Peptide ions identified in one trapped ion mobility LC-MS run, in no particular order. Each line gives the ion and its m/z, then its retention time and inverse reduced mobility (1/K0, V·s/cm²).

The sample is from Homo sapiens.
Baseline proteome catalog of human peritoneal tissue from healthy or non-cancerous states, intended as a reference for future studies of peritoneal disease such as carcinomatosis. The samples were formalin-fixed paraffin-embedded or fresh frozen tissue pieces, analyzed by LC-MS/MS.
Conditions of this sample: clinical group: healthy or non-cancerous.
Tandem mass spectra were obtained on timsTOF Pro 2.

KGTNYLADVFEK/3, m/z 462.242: 24.9 min, 1/K0 0.773
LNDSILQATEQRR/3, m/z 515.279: 16.9 min, 1/K0 0.806
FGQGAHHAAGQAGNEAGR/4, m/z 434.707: 5.2 min, 1/K0 0.787
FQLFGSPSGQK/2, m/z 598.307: 23.9 min, 1/K0 0.887
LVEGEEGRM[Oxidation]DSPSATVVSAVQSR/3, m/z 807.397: 18.2 min, 1/K0 0.916
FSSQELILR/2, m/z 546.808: 22.8 min, 1/K0 0.884
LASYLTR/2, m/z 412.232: 11.4 min, 1/K0 0.739
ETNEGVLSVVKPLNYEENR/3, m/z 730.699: 25.7 min, 1/K0 0.871
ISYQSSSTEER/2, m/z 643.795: 7.6 min, 1/K0 0.891